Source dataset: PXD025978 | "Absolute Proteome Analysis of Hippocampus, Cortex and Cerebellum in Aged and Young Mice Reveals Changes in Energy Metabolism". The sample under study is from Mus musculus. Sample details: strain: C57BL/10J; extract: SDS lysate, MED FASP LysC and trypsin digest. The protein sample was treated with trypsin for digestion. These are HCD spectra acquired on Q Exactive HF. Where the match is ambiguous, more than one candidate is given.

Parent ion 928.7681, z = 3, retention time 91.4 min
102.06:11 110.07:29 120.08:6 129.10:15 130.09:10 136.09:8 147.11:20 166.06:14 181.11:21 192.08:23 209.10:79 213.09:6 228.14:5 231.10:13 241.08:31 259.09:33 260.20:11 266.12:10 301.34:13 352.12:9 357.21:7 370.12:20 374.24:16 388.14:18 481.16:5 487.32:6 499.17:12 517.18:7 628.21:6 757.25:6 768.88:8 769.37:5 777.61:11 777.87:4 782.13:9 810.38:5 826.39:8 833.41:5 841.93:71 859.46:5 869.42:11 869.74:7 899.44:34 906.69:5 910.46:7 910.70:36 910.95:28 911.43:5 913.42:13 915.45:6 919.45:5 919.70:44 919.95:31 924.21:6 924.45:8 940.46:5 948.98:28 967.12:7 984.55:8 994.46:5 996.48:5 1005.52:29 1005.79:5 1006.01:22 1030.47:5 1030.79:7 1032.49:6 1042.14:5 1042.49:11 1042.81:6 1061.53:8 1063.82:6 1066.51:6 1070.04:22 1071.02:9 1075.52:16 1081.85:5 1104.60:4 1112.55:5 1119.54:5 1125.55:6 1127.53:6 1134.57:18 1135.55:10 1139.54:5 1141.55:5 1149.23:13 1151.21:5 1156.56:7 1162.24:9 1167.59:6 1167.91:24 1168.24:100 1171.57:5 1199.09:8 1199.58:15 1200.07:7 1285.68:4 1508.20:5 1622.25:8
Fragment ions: 147.11 [y1 +K]; 1171.57 [y9]; 841.93 [y14^2]; 899.44 [y15^2 +D]; 948.98 [y16^2 +V]; 1005.52 [y17^2 +L]; 1070.04 [y18^2 +E]; 1134.57 [y19^2 +E]; 1199.09 [y20^2 +E]; 259.09 [b2 +EE]; 388.14 [b3 +E]; 517.18 [b4 +E]; 129.10 [y1-H2O]; 130.09 [y1-NH3]; 833.41 [y14-NH3^2]; 940.46 [y16-NH3^2]; 1061.53 [y18-NH3^2]; 1125.55 [y19-H2O^2]; 241.08 [b2-H2O]; 370.12 [b3-H2O]; 499.17 [b4-H2O]; 628.21 [b5-H2O]; 757.25 [b6-H2O]; 102.06 [a1]; 231.10 [a2]; 110.07 [imm(H)]; 1199.58 [y20^2 13C]
Sequence: EEEEEELVDPLTTVREHCEQLEK (90%)
Modifications: none
Chemical formula: C116H186N30O47S
Monoisotopic mass: 2783.2807 Da
Matched intensity: 36%
Bond coverage: 10 of 22
Precursor neutral mass: 2783.282 Da
Order not shown by the fragments: P10-V14, R15-E22